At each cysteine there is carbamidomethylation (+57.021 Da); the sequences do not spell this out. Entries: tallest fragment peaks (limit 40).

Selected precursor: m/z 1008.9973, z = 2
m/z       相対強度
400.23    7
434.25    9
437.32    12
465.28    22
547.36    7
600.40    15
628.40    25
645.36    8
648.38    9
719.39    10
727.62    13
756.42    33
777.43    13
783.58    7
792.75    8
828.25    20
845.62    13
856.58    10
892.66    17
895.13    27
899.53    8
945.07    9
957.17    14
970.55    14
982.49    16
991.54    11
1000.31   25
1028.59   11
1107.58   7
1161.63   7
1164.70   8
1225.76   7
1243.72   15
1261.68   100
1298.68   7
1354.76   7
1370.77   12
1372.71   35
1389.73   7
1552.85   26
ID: LDVHYQPGHNHATLAESK
Confidence in the match: 0.99
Molecular formula: C88H133N27O28
Theoretical neutral mass: 2015.9813 Da
Mass error: -0.6 ppm
Bond coverage: 14 of 17
Residues the ladder does not order: L1-D2, E16-K18
Fragment matches: 434.25 -> y4; 437.32 -> a4; 465.28 -> b4; 547.36 -> y5; 600.40 -> a5; 628.40 -> b5; 648.38 -> y6; 719.39 -> y7; 756.42 -> b6; 783.58 -> b14-H2O 2+; 828.25 -> b15 2+; 845.62 -> y15 2+; 856.58 -> y8; 892.66 -> b16 2+ or b8-H2O; 895.13 -> y16 2+; 970.55 -> y9; 1000.31 -> p-H2O 2+; 1107.58 -> y10; 1161.63 -> b10; 1164.70 -> y11; 1243.72 -> y12-H2O; 1261.68 -> y12; 1298.68 -> b11; 1372.71 -> y13-NH3; 1389.73 -> y13; 1552.85 -> y14

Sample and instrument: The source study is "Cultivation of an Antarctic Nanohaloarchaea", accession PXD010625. Sample conditions: run type: fraction series; organism: Candidatus Nanohaloarchaeum antarcticus with Halorubrum lacusprofundi (enrichment co-culture); material: cells (whole cell protein extract); extract: SDS-PAGE gel slice, in-gel trypsin digest; fraction: gel slice 52-95 kDa. Digest: trypsin. Acquisition instrument: Orbitrap Fusion Lumos. Fragment m/z values are accurate only to about 0.5.